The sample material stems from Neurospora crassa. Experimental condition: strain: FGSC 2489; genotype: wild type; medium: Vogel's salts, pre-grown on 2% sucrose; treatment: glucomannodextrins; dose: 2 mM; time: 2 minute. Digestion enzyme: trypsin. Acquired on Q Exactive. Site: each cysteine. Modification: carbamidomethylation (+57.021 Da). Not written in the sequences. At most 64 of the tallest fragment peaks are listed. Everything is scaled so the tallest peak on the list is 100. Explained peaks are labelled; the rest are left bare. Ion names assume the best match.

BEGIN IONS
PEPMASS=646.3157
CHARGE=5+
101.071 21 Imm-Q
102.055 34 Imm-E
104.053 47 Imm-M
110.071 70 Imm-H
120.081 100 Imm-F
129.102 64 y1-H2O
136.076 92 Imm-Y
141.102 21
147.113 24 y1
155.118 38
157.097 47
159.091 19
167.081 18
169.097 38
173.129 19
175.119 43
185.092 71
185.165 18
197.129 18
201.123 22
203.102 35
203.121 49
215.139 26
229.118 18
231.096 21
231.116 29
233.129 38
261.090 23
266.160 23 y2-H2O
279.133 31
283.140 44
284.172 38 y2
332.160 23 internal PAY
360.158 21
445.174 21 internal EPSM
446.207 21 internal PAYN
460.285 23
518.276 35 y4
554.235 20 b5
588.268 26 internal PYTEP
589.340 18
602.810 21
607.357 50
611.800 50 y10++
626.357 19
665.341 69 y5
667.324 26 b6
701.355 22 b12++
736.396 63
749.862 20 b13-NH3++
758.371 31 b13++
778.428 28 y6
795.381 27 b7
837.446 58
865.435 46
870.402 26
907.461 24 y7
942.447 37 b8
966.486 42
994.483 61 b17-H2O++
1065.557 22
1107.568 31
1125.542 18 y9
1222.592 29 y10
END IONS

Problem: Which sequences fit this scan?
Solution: {"MGLHDLQFKPAYNPYTEPSMEIFAYHK": "confident, 99%"}

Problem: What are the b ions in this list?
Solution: b5, b6, b7, b8, b12 and b13.

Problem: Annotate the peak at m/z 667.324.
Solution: What appears at m/z 667.324 is b6, namely the first 6 residues (MGLHDL), charge 1+.

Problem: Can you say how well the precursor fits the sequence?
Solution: The calculated m/z equals 646.3124; accordingly, the error equals +5.1 ppm.

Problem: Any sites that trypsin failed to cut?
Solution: Count: 0.